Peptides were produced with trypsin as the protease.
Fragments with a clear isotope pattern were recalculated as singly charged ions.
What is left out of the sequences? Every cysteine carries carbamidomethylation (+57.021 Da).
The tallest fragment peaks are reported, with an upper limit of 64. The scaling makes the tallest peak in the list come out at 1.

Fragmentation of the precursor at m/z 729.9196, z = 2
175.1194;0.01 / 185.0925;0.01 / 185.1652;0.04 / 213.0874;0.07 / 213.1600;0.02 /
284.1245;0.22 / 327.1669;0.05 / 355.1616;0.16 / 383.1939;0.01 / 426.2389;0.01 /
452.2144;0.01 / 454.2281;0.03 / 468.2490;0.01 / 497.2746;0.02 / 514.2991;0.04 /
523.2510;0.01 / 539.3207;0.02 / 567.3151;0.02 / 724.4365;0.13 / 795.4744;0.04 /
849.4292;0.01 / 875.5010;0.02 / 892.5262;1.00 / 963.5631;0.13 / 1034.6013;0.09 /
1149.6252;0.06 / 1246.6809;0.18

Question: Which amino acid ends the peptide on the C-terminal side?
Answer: R = arginine.

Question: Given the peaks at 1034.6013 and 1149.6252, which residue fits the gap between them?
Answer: The gap comes to 115.0239. The residue that fits is aspartate (D), residue mass 115.0269.

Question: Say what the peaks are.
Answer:
175.1194: y1
514.2991: y4
724.4365: y6
795.4744: y7
892.5262: y8
963.5631: y9
1034.6013: y10
1149.6252: y11
1246.6809: y12
213.1600: b2
567.3151: b6
497.2746: y4-NH3
875.5010: y8-NH3
185.1652: a2
539.3207: a6
185.0925: internal-PD-CO
213.0874: internal-PD
284.1245: internal-PDA
355.1616: internal-PDAA
452.2144: internal-PDAAP
523.2510: internal-PDAAPA

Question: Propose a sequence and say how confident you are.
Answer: VLPDAAPAPLPIER
Confidence in the match: very strong